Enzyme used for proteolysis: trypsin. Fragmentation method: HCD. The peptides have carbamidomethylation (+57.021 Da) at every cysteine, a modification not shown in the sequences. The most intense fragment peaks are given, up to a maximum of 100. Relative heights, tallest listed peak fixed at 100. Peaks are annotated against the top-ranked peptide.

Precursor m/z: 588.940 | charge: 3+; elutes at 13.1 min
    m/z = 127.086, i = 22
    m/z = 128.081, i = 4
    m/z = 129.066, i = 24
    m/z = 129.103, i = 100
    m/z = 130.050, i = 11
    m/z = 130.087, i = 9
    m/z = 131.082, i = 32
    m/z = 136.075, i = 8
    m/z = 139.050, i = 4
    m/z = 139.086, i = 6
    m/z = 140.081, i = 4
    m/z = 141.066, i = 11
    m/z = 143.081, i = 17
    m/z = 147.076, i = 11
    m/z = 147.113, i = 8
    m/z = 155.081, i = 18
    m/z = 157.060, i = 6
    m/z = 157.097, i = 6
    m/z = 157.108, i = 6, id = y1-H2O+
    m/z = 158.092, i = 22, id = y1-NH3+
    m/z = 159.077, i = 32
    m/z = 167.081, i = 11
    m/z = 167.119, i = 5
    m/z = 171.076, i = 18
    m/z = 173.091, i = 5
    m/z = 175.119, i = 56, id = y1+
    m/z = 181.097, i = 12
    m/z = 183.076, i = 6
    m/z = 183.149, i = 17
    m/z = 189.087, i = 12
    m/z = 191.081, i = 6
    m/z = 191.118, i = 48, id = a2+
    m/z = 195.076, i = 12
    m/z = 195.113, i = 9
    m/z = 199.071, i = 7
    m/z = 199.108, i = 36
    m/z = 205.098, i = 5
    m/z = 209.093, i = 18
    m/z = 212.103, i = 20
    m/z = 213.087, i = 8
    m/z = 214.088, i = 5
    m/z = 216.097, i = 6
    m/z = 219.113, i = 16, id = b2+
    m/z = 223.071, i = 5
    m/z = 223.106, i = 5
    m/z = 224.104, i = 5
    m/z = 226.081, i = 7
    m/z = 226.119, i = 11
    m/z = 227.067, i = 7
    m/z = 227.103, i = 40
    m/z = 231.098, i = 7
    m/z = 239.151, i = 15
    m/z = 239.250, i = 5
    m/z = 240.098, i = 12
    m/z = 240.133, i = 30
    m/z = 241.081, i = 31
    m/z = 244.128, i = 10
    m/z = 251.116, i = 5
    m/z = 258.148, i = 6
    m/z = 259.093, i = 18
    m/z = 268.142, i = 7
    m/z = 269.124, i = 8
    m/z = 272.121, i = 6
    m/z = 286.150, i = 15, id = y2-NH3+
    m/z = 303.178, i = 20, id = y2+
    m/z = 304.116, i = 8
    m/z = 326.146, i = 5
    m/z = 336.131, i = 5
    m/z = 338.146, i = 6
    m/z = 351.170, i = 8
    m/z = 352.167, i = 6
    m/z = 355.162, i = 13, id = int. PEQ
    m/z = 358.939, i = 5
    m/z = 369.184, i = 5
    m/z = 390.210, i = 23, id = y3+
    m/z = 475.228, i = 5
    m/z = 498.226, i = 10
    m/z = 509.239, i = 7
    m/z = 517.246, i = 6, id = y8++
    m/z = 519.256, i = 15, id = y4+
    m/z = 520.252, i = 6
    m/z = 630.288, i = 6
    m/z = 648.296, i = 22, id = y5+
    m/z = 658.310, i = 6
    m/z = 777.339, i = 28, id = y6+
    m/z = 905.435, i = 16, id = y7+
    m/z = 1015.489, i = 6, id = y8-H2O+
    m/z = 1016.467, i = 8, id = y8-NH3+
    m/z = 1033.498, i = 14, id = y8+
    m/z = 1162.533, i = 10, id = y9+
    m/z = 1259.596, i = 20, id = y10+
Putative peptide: FASAEPEQKEEESQR, very strong
Modifications: none
Molecular formula: C73H113N21O30
Monoisotopic mass: 1763.7962 Da
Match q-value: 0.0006
Precursor neutral mass: 1763.798 Da